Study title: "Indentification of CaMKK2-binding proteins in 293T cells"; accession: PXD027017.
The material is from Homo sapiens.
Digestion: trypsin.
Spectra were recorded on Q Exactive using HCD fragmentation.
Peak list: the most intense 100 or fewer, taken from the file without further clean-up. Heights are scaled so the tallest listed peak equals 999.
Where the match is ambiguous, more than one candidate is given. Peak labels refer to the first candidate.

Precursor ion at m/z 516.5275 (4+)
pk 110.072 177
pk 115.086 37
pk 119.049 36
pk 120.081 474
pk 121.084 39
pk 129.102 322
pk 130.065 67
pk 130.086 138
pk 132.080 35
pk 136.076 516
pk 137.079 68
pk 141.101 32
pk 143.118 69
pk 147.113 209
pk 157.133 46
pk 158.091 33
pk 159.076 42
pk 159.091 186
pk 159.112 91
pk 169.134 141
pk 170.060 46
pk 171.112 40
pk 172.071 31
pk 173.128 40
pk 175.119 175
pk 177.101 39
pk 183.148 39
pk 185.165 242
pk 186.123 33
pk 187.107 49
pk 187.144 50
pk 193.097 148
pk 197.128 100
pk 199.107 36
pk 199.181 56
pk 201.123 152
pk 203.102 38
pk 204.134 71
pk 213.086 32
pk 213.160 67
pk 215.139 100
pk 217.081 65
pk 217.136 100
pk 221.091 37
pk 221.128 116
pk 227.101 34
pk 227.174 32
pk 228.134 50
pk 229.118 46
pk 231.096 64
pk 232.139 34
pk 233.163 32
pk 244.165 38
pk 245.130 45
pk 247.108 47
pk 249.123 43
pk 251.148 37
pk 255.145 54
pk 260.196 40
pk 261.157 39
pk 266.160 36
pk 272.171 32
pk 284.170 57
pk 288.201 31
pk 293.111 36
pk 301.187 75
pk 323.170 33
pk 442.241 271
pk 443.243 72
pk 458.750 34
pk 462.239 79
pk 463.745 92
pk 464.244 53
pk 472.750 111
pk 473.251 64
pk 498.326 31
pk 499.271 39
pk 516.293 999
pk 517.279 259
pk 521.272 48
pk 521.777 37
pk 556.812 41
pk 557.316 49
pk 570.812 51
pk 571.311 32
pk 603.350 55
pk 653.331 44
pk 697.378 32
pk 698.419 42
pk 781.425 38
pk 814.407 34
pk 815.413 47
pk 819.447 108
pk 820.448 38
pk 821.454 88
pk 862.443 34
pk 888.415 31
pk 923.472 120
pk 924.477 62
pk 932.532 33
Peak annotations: y1 at 147.11, y2 at 284.17, y5 at 697.38, y7 at 923.47, y7(2+) at 462.24, b3 at 442.24, b5 at 653.33, b6 at 781.43, b7(2+) at 472.75, b8(2+) at 521.27, b9(2+) at 570.81, y1-H2O at 129.10, y1-NH3 at 130.09, y2-H2O at 266.16, b7-H2O(2+) at 463.75, immonium H at 110.07, immonium Y at 136.08, immonium W at 159.09, immonium Y iso1 at 137.08, b3 iso1 at 443.24, b7-H2O(2+) iso1 at 464.24, b7(2+) iso1 at 473.25, b8(2+) iso1 at 521.78, b9(2+) iso1 at 571.31, y7 iso1 at 924.48
Interpretation: [Carbamidomethyl]-RLDPNKYPVPENWLHK (45%); RLD[Carbamidomethyl]PNKYPVPENWLHK (25%)
Positional isomers that this scan does not fully resolve.